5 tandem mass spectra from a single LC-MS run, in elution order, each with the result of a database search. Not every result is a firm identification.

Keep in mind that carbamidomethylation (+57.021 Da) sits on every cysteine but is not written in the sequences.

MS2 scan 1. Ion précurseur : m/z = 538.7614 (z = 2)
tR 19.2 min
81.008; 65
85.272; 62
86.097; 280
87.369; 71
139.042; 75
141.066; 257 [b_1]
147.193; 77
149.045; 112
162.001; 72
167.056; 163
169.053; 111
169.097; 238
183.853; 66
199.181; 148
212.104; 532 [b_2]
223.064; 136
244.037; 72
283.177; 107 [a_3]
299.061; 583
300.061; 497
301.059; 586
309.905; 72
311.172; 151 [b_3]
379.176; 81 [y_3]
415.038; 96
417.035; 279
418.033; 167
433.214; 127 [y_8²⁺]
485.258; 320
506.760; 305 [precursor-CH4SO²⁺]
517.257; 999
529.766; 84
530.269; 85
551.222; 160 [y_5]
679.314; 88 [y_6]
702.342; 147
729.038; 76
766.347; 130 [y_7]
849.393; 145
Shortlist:
  (carb)-PAVSKGDGM(ox)R	85%

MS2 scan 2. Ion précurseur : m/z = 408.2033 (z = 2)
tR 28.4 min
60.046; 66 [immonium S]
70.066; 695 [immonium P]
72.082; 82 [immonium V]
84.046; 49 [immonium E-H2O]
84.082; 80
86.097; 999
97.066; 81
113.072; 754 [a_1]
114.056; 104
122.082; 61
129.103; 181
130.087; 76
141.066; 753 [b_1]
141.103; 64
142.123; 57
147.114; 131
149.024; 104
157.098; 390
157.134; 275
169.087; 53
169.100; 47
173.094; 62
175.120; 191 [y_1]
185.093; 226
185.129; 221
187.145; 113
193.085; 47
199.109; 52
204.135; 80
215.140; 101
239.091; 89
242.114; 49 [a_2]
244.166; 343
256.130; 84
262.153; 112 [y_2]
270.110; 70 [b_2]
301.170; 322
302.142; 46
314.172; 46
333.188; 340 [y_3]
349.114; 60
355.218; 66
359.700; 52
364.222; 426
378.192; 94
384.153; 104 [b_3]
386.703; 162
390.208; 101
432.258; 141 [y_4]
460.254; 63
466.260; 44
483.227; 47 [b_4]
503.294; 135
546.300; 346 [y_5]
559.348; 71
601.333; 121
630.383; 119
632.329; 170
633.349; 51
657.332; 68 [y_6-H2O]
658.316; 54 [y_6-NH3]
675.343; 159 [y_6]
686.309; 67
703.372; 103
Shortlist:
  (carb)-PENVASR	85%

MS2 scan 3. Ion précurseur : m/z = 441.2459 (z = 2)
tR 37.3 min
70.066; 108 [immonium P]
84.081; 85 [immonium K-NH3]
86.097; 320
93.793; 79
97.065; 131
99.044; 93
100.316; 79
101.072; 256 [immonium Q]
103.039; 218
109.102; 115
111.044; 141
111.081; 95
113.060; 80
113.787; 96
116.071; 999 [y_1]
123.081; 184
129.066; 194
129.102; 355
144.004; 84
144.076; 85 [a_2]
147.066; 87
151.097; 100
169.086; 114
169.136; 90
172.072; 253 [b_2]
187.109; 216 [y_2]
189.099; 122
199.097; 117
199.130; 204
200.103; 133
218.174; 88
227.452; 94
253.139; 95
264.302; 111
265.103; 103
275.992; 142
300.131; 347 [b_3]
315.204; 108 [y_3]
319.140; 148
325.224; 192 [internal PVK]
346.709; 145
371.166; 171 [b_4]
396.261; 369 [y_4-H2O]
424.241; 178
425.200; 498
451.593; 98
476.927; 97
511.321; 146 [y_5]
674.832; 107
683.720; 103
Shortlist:
  (carb)-GAQAPVKAP	90%

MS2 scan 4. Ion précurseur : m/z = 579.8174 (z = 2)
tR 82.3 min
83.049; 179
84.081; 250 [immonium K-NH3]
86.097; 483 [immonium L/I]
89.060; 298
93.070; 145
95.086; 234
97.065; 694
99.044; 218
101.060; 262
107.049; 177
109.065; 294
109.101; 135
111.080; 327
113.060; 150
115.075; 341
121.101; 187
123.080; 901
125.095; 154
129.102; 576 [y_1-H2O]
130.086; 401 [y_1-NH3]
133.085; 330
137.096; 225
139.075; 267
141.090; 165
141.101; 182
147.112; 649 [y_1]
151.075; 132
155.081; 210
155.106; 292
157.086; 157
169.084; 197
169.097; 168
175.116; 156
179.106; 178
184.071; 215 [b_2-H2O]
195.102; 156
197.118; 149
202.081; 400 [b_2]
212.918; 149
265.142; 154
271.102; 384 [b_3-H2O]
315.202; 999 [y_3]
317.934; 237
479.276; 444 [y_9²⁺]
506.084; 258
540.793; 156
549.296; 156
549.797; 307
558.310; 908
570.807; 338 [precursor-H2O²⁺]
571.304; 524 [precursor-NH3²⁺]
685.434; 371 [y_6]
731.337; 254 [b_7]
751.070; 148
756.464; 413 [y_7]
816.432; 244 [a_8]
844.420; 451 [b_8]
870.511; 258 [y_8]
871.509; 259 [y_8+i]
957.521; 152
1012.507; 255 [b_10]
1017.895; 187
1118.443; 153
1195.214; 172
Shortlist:
  (carb)-GTSNATRIPAK	65%

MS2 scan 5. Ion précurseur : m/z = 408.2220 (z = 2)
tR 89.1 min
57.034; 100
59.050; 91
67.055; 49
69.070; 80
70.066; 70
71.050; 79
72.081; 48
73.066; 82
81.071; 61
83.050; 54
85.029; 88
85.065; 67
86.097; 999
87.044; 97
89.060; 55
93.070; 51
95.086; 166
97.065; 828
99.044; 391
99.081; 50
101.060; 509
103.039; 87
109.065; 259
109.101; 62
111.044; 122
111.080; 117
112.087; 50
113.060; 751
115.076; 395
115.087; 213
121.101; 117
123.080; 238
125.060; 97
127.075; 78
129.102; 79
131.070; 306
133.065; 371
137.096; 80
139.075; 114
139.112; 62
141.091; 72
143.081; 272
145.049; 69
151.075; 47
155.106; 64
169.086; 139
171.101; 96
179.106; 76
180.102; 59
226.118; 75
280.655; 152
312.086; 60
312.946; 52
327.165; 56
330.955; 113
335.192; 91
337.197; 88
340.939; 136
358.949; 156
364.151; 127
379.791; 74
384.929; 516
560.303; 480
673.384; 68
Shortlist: not identified

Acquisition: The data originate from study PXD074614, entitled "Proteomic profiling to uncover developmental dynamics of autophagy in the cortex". The sample is from Mus musculus. Experimental condition: material: cortical synaptosomes; genotype: wild type; time: postnatal day 5. The peptides come from proteins digested with trypsin. The instrument in this experiment was Q Exactive.